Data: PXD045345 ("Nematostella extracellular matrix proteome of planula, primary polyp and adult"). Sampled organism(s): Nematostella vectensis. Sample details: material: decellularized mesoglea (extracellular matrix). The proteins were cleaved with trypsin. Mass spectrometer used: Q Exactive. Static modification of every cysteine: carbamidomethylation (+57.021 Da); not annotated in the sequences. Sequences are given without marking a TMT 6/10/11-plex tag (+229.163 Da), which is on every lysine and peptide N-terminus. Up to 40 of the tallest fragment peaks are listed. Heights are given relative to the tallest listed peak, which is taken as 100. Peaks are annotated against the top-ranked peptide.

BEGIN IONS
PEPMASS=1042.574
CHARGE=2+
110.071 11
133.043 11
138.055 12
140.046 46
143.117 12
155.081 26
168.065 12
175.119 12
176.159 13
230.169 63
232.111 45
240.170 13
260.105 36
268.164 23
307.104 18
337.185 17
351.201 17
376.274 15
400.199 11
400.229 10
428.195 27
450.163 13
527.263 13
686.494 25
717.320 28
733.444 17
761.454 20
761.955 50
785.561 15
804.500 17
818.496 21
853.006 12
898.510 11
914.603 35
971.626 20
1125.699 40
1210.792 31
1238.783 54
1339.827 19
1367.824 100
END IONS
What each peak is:
- y4, 450.163
- y7, 717.320
- b2, 686.494
- b3, 785.561
- b4, 914.603
- b5, 971.626
- b7, 1125.699
- b8, 1238.783
- b9, 1367.824
- b11++, 761.454
- a8, 1210.792
- a9, 1339.827
- PGI internal, 268.164
- PGIC internal, 428.195
- PGICV internal, 527.263
- imm(C(cam)), 133.043
- tag ion, 230.169
Putative peptide: VKVEGPGIEPGICVGD
Conf.: 0.99
Elemental formula: C86[13C]8H156N20[15N]2O28S; Cleavages seen: 9 of 15; Protein match: Calponin-homology (CH) domain-containing protein (NEMVEDRAFT_v1g239614, A7RNL3); Location: 1290-1305; Neutral mass: 2083.133 Da; Order not fixed by the main ion series: V1-K2, P6-G7, P10-G11, C13-D16